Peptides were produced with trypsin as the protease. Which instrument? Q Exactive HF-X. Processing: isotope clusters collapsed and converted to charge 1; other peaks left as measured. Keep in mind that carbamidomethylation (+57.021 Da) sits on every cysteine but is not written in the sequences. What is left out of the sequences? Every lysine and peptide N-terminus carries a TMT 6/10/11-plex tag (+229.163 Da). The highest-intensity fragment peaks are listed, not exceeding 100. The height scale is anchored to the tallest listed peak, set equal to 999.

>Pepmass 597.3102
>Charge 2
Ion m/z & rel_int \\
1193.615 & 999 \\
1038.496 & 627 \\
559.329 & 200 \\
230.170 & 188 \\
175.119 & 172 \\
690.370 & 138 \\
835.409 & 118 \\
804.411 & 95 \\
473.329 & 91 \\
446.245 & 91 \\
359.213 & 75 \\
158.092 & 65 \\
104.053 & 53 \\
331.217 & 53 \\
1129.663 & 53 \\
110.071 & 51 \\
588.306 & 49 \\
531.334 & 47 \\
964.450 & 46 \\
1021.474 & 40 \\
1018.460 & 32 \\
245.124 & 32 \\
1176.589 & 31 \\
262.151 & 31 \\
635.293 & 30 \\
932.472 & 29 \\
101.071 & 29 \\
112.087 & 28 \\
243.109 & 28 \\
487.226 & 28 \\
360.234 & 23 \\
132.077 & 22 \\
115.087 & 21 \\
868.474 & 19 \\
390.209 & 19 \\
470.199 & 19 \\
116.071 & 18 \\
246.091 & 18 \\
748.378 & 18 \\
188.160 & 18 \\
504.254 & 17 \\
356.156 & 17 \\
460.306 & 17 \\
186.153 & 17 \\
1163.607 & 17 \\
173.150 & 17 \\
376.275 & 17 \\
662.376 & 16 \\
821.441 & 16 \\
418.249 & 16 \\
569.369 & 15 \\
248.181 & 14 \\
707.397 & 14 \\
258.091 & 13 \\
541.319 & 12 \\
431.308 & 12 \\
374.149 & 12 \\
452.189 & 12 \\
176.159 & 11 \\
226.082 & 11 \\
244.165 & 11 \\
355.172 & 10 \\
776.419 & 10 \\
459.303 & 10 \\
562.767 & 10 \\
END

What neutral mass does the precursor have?
Take the m/z, subtract 1.00728, multiply what remains by 2, and you get 1192.606 Da.

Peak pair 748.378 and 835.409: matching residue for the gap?
Here the gap is 87.031, a match for serine (S) with its residue mass of 87.032.

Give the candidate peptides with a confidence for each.
ESLMNQSR, 0.99

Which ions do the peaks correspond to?
1193.615	prec
559.329	b3
230.170	whole tag
175.119	y1
690.370	b4
835.409	y7
804.411	b5
446.245	b2
359.213	b1
158.092	y1-NH3
104.053	imm(M)
331.217	a1
588.306	prec-H2O²⁺
531.334	a3
245.124	y2-NH3
262.151	y2
635.293	y5
932.472	b6
101.071	imm(Q)
112.087	imm(R-NH3)
487.226	y4-NH3
390.209	y3
748.378	y6
504.254	y4
662.376	a4
418.249	a2
541.319	b3-H2O
374.149	int MNQ
776.419	a5

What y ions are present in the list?
y1, y2, y3, y4, y5, y6 and y7.

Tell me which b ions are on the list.
b1, b2, b3, b4, b5 and b6.

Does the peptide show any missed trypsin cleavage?
Missed sites: 0.